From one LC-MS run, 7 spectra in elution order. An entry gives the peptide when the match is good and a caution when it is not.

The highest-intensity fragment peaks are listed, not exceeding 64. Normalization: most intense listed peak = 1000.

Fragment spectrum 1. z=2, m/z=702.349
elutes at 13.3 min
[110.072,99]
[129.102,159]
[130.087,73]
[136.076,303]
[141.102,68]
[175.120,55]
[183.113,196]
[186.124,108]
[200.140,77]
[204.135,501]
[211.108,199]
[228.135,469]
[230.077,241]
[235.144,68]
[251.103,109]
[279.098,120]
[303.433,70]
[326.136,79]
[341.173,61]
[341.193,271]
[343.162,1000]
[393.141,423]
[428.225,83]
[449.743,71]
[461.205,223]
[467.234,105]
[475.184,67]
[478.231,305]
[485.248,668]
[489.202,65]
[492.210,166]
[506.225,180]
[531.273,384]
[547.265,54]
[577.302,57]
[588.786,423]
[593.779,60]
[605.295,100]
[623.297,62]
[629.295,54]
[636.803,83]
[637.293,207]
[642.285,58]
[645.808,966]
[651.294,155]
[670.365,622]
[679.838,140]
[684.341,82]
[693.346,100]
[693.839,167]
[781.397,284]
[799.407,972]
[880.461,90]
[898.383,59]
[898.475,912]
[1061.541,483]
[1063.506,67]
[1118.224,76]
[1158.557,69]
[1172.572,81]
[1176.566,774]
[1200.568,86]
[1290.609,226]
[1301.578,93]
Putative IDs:
* INDYVEK[Carbamidomethyl]GSHGK (75%)
* other (25%)
Assignments:
[110.072,99] = immonium H
[129.102,159] = y1-H2O
[130.087,73] = y1-NH3
[136.076,303] = immonium Y
[141.102,68] = ?
[175.120,55] = ?
[183.113,196] = ?
[186.124,108] = y2-H2O
[200.140,77] = a2
[204.135,501] = y2
[211.108,199] = b2-NH3
[228.135,469] = b2
[230.077,241] = internal-ND
[235.144,68] = ?
[251.103,109] = internal-DY-CO
[279.098,120] = internal-DY
[303.433,70] = ?
[326.136,79] = b3-NH3
[341.173,61] = ?
[341.193,271] = y3
[343.162,1000] = b3
[393.141,423] = internal-NDY
[428.225,83] = y4
[449.743,71] = y8++
[461.205,223] = ?
[467.234,105] = y5-H2O
[475.184,67] = ?
[478.231,305] = a4
[485.248,668] = y5
[489.202,65] = b4-NH3
[492.210,166] = internal-NDYV
[506.225,180] = b4
[531.273,384] = y9++
[547.265,54] = ?
[577.302,57] = a5
[588.786,423] = y10++
[593.779,60] = ?
[605.295,100] = b5
[623.297,62] = ?
[629.295,54] = b11++
[636.803,83] = y11-H2O++
[637.293,207] = y11-NH3++
[642.285,58] = ?
[645.808,966] = y11++
[651.294,155] = ?
[670.365,622] = y6
[679.838,140] = ?
[684.341,82] = ?
[693.346,100] = precursor-H2O++
[693.839,167] = precursor-NH3++
[781.397,284] = y7-H2O
[799.407,972] = y7
[880.461,90] = y8-H2O
[898.383,59] = ?
[898.475,912] = y8
[1061.541,483] = y9
[1063.506,67] = b9
[1118.224,76] = ?
[1158.557,69] = y10-H2O
[1172.572,81] = a10
[1176.566,774] = y10
[1200.568,86] = b10
[1290.609,226] = y11
[1301.578,93] = ?

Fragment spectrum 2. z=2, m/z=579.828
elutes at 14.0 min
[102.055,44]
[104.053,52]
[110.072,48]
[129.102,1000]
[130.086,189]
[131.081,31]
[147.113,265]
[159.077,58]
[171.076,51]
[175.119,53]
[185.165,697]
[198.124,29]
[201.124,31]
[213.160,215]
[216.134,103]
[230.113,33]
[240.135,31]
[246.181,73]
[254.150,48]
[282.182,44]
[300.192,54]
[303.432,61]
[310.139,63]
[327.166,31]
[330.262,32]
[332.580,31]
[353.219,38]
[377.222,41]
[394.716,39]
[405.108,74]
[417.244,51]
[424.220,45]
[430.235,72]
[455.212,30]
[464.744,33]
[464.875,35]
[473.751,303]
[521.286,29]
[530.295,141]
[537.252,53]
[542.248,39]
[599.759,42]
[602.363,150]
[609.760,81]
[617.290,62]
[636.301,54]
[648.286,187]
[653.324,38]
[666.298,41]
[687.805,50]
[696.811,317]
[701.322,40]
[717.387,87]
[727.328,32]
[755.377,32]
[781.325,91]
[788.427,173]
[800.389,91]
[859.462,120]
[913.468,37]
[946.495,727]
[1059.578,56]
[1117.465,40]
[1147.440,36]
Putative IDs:
* VLSAADK[Carbamidomethyl]GNVK (75%)
* other (25%)
Assignments:
[102.055,44] = ?
[104.053,52] = ?
[110.072,48] = ?
[129.102,1000] = y1-H2O
[130.086,189] = y1-NH3
[131.081,31] = internal-SA-CO
[147.113,265] = y1
[159.077,58] = internal-SA
[171.076,51] = ?
[175.119,53] = ?
[185.165,697] = a2
[198.124,29] = ?
[201.124,31] = internal-LS
[213.160,215] = b2
[216.134,103] = ?
[230.113,33] = internal-SAA
[240.135,31] = ?
[246.181,73] = y2
[254.150,48] = ?
[282.182,44] = b3-H2O
[300.192,54] = b3
[303.432,61] = ?
[310.139,63] = ?
[327.166,31] = ?
[330.262,32] = ?
[332.580,31] = ?
[353.219,38] = b4-H2O
[377.222,41] = ?
[394.716,39] = y7++
[405.108,74] = ?
[417.244,51] = y4
[424.220,45] = ?
[430.235,72] = y8++
[455.212,30] = ?
[464.744,33] = y9-H2O++
[464.875,35] = ?
[473.751,303] = y9++
[521.286,29] = y10-H2O++
[530.295,141] = y10++
[537.252,53] = ?
[542.248,39] = ?
[599.759,42] = ?
[602.363,150] = y5
[609.760,81] = ?
[617.290,62] = ?
[636.301,54] = ?
[648.286,187] = ?
[653.324,38] = ?
[666.298,41] = ?
[687.805,50] = ?
[696.811,317] = ?
[701.322,40] = ?
[717.387,87] = y6
[727.328,32] = ?
[755.377,32] = ?
[781.325,91] = ?
[788.427,173] = y7
[800.389,91] = ?
[859.462,120] = y8
[913.468,37] = b9
[946.495,727] = y9
[1059.578,56] = y10
[1117.465,40] = ?
[1147.440,36] = ?

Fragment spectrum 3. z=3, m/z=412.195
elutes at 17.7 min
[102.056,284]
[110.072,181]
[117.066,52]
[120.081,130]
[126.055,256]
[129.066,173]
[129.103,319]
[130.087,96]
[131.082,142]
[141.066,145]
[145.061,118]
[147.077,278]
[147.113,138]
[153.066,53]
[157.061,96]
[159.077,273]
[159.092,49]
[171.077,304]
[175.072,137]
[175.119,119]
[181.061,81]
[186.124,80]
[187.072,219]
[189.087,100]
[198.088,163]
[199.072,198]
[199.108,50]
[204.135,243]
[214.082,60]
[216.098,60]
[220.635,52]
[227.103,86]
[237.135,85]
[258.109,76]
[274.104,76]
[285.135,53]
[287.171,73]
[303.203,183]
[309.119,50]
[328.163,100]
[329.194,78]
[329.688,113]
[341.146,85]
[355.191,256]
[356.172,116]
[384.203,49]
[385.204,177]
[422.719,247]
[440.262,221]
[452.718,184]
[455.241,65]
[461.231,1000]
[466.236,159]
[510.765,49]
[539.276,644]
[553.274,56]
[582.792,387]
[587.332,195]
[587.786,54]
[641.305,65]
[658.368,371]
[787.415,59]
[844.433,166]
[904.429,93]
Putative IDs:
* ESSSGEAFHVGK (99%)
Calculated monoisotopic mass: 1233.5626 Da | Order not fixed by the main ion series: none
Assignments:
[102.056,284] = a1
[110.072,181] = immonium H
[117.066,52] = ?
[120.081,130] = immonium F
[126.055,256] = ?
[129.066,173] = ?
[129.103,319] = y1-H2O
[130.087,96] = y1-NH3
[131.082,142] = ?
[141.066,145] = ?
[145.061,118] = ?
[147.077,278] = ?
[147.113,138] = y1
[153.066,53] = ?
[157.061,96] = ?
[159.077,273] = ?
[159.092,49] = ?
[171.077,304] = ?
[175.072,137] = ?
[175.119,119] = ?
[181.061,81] = ?
[186.124,80] = y2-H2O
[187.072,219] = ?
[189.087,100] = a2
[198.088,163] = ?
[199.072,198] = b2-H2O
[199.108,50] = ?
[204.135,243] = y2
[214.082,60] = ?
[216.098,60] = ?
[220.635,52] = y4++
[227.103,86] = ?
[237.135,85] = ?
[258.109,76] = internal-GEA
[274.104,76] = internal-SGE
[285.135,53] = ?
[287.171,73] = ?
[303.203,183] = y3
[309.119,50] = ?
[328.163,100] = ?
[329.194,78] = ?
[329.688,113] = y6++
[341.146,85] = ?
[355.191,256] = ?
[356.172,116] = internal-AFH
[384.203,49] = internal-FHV
[385.204,177] = y7-H2O++
[422.719,247] = y8++
[440.262,221] = y4
[452.718,184] = ?
[455.241,65] = internal-AFHV
[461.231,1000] = ?
[466.236,159] = y9++
[510.765,49] = ?
[539.276,644] = ?
[553.274,56] = y11++
[582.792,387] = ?
[587.332,195] = y5
[587.786,54] = ?
[641.305,65] = ?
[658.368,371] = y6
[787.415,59] = y7
[844.433,166] = y8
[904.429,93] = ?

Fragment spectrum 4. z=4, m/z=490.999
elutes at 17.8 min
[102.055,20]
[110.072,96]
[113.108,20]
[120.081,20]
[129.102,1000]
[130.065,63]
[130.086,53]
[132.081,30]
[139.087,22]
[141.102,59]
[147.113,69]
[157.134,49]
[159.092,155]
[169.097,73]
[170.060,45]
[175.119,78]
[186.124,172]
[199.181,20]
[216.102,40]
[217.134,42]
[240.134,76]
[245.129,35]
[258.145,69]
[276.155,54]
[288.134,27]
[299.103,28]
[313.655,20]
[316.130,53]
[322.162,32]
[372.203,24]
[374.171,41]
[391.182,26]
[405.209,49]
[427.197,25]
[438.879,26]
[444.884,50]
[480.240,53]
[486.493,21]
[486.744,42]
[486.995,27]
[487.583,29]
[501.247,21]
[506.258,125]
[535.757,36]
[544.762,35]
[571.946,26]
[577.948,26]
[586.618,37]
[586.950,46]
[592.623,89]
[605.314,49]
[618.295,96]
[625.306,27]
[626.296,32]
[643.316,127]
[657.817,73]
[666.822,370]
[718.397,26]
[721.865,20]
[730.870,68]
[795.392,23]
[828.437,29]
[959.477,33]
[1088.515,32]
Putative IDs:
* GKWEKPFEMK[Carbamidomethyl]HTTER (90%)
Calculated monoisotopic mass: 1959.9625 Da | Order not fixed by the main ion series: G1-K2, T13-E14
Assignments:
[102.055,20] = immonium E
[110.072,96] = immonium H
[113.108,20] = ?
[120.081,20] = immonium F
[129.102,1000] = ?
[130.065,63] = ?
[130.086,53] = ?
[132.081,30] = ?
[139.087,22] = ?
[141.102,59] = ?
[147.113,69] = ?
[157.134,49] = ?
[159.092,155] = immonium W
[169.097,73] = b2-NH3
[170.060,45] = ?
[175.119,78] = y1
[186.124,172] = b2
[199.181,20] = ?
[216.102,40] = ?
[217.134,42] = internal-PF-CO
[240.134,76] = internal-EK-H2O
[245.129,35] = internal-PF
[258.145,69] = internal-EK
[276.155,54] = ?
[288.134,27] = internal-WE-CO
[299.103,28] = ?
[313.655,20] = ?
[316.130,53] = internal-WE
[322.162,32] = y5++
[372.203,24] = b3
[374.171,41] = internal-PFE
[391.182,26] = ?
[405.209,49] = y3
[427.197,25] = ?
[438.879,26] = ?
[444.884,50] = y10+++
[480.240,53] = y7++
[486.493,21] = precursor-H2O++++
[486.744,42] = precursor-NH3++++
[486.995,27] = precursor-NH3++++ isotope
[487.583,29] = y11+++
[501.247,21] = b4
[506.258,125] = y4
[535.757,36] = y8-H2O++
[544.762,35] = y8++
[571.946,26] = ?
[577.948,26] = ?
[586.618,37] = ?
[586.950,46] = ?
[592.623,89] = y13+++
[605.314,49] = ?
[618.295,96] = y9++
[625.306,27] = y5-H2O
[626.296,32] = y5-NH3
[643.316,127] = y5
[657.817,73] = y10-H2O++
[666.822,370] = y10++
[718.397,26] = ?
[721.865,20] = y11-H2O++
[730.870,68] = y11++
[795.392,23] = y12++
[828.437,29] = y6
[959.477,33] = y7
[1088.515,32] = y8

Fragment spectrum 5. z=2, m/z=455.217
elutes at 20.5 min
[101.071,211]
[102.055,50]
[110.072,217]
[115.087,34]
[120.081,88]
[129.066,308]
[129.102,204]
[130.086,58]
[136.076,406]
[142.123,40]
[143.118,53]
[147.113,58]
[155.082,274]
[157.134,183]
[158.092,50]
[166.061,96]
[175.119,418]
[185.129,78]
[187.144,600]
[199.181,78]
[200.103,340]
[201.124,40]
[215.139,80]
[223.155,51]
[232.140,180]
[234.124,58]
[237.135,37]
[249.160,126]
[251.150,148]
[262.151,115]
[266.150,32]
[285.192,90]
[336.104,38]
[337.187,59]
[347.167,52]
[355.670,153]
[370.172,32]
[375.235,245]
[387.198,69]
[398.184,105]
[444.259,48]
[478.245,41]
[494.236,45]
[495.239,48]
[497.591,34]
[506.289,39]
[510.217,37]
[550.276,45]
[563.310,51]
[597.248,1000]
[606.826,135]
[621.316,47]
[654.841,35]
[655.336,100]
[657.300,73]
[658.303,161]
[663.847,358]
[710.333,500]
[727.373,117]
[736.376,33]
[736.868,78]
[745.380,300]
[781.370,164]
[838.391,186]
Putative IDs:
* AGALC[Cysteinyl]LSR (90%)
Calculated monoisotopic mass: 908.4208 Da | Order not fixed by the main ion series: none
Assignments:
[101.071,211] = a2
[102.055,50] = ?
[110.072,217] = ?
[115.087,34] = ?
[120.081,88] = ?
[129.066,308] = b2
[129.102,204] = ?
[130.086,58] = ?
[136.076,406] = ?
[142.123,40] = ?
[143.118,53] = ?
[147.113,58] = ?
[155.082,274] = ?
[157.134,183] = ?
[158.092,50] = y1-NH3
[166.061,96] = ?
[175.119,418] = y1
[185.129,78] = ?
[187.144,600] = ?
[199.181,78] = ?
[200.103,340] = b3
[201.124,40] = ?
[215.139,80] = ?
[223.155,51] = ?
[232.140,180] = ?
[234.124,58] = ?
[237.135,37] = ?
[249.160,126] = ?
[251.150,148] = ?
[262.151,115] = y2
[266.150,32] = ?
[285.192,90] = ?
[336.104,38] = ?
[337.187,59] = ?
[347.167,52] = ?
[355.670,153] = y5++
[370.172,32] = ?
[375.235,245] = y3
[387.198,69] = ?
[398.184,105] = ?
[444.259,48] = ?
[478.245,41] = ?
[494.236,45] = ?
[495.239,48] = ?
[497.591,34] = ?
[506.289,39] = ?
[510.217,37] = ?
[550.276,45] = ?
[563.310,51] = ?
[597.248,1000] = y4
[606.826,135] = ?
[621.316,47] = ?
[654.841,35] = ?
[655.336,100] = ?
[657.300,73] = ?
[658.303,161] = ?
[663.847,358] = ?
[710.333,500] = y5
[727.373,117] = ?
[736.376,33] = ?
[736.868,78] = ?
[745.380,300] = ?
[781.370,164] = y6
[838.391,186] = y7

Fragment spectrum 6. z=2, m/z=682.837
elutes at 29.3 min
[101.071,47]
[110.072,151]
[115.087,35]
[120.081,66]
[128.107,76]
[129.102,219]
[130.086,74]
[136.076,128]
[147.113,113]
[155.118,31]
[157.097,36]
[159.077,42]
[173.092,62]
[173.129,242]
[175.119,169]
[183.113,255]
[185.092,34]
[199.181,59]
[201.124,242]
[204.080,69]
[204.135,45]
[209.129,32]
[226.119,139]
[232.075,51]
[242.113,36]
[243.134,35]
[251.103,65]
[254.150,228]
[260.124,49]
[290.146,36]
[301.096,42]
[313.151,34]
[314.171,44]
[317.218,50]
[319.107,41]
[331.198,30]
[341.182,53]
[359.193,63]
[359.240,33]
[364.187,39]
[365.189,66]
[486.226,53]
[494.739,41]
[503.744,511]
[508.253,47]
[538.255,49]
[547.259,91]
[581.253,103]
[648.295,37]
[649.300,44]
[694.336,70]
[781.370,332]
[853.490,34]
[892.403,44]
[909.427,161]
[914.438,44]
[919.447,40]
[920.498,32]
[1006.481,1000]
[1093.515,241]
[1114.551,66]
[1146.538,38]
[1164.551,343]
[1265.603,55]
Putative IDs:
* VTASPQSLC[Cysteinyl]ALR (90%)
Calculated monoisotopic mass: 1363.6588 Da | Order not fixed by the main ion series: A10-L11
Assignments:
[101.071,47] = immonium Q
[110.072,151] = ?
[115.087,35] = ?
[120.081,66] = ?
[128.107,76] = ?
[129.102,219] = ?
[130.086,74] = ?
[136.076,128] = ?
[147.113,113] = ?
[155.118,31] = ?
[157.097,36] = internal-SP-CO
[159.077,42] = internal-AS
[173.092,62] = internal-TA
[173.129,242] = a2
[175.119,169] = y1
[183.113,255] = b2-H2O
[185.092,34] = internal-SP
[199.181,59] = ?
[201.124,242] = b2
[204.080,69] = ?
[204.135,45] = ?
[209.129,32] = ?
[226.119,139] = internal-PQ
[232.075,51] = ?
[242.113,36] = internal-TAS-H2O
[243.134,35] = ?
[251.103,65] = ?
[254.150,228] = b3-H2O
[260.124,49] = internal-TAS
[290.146,36] = ?
[301.096,42] = ?
[313.151,34] = internal-SPQ
[314.171,44] = ?
[317.218,50] = ?
[319.107,41] = ?
[331.198,30] = a4
[341.182,53] = b4-H2O
[359.193,63] = b4
[359.240,33] = y3
[364.187,39] = ?
[365.189,66] = ?
[486.226,53] = ?
[494.739,41] = y8-H2O++
[503.744,511] = y8++
[508.253,47] = ?
[538.255,49] = y9-H2O++
[547.259,91] = y9++
[581.253,103] = y4
[648.295,37] = ?
[649.300,44] = ?
[694.336,70] = y5
[781.370,332] = y6
[853.490,34] = ?
[892.403,44] = y7-NH3
[909.427,161] = y7
[914.438,44] = ?
[919.447,40] = ?
[920.498,32] = ?
[1006.481,1000] = y8
[1093.515,241] = y9
[1114.551,66] = ?
[1146.538,38] = y10-H2O
[1164.551,343] = y10
[1265.603,55] = y11

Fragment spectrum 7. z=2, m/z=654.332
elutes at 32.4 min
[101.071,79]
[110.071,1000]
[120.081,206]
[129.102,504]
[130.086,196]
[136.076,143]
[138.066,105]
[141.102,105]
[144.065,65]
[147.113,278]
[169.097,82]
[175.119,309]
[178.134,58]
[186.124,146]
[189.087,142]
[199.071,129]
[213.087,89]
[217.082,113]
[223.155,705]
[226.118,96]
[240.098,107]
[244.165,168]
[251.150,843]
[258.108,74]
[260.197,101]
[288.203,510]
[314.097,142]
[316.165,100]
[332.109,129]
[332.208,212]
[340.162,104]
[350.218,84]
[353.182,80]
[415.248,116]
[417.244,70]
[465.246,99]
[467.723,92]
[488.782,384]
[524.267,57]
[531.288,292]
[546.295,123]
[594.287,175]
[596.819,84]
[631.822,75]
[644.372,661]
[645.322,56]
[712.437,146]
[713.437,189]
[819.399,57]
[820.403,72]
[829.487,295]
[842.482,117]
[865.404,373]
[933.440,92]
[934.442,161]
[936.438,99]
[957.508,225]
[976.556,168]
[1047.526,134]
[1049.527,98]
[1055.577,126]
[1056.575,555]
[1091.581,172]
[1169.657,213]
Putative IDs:
* DTDFK[Carbamidomethyl]LNELR (90%)
Calculated monoisotopic mass: 1306.6517 Da | Order not fixed by the main ion series: none
Assignments:
[101.071,79] = ?
[110.071,1000] = ?
[120.081,206] = immonium F
[129.102,504] = ?
[130.086,196] = ?
[136.076,143] = ?
[138.066,105] = ?
[141.102,105] = ?
[144.065,65] = ?
[147.113,278] = ?
[169.097,82] = ?
[175.119,309] = y1
[178.134,58] = ?
[186.124,146] = ?
[189.087,142] = a2
[199.071,129] = b2-H2O
[213.087,89] = ?
[217.082,113] = b2
[223.155,705] = ?
[226.118,96] = ?
[240.098,107] = ?
[244.165,168] = ?
[251.150,843] = ?
[258.108,74] = ?
[260.197,101] = ?
[288.203,510] = y2
[314.097,142] = b3-H2O
[316.165,100] = ?
[332.109,129] = b3
[332.208,212] = ?
[340.162,104] = ?
[350.218,84] = ?
[353.182,80] = ?
[415.248,116] = y6++
[417.244,70] = y3
[465.246,99] = ?
[467.723,92] = ?
[488.782,384] = y7++
[524.267,57] = ?
[531.288,292] = y4
[546.295,123] = y8++
[594.287,175] = ?
[596.819,84] = y9++
[631.822,75] = ?
[644.372,661] = y5
[645.322,56] = precursor-H2O++
[712.437,146] = ?
[713.437,189] = ?
[819.399,57] = ?
[820.403,72] = ?
[829.487,295] = y6
[842.482,117] = ?
[865.404,373] = ?
[933.440,92] = ?
[934.442,161] = ?
[936.438,99] = ?
[957.508,225] = ?
[976.556,168] = y7
[1047.526,134] = ?
[1049.527,98] = ?
[1055.577,126] = ?
[1056.575,555] = ?
[1091.581,172] = y8
[1169.657,213] = ?

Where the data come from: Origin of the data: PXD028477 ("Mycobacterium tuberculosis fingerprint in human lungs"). The study covers Homo sapiens and Mycobacterium tuberculosis H37Rv. Sample conditions: material: exhaled breath condensate; extract: total protein, trypsin digest. For digestion, trypsin was used. These spectra were measured on Q Exactive HF-X.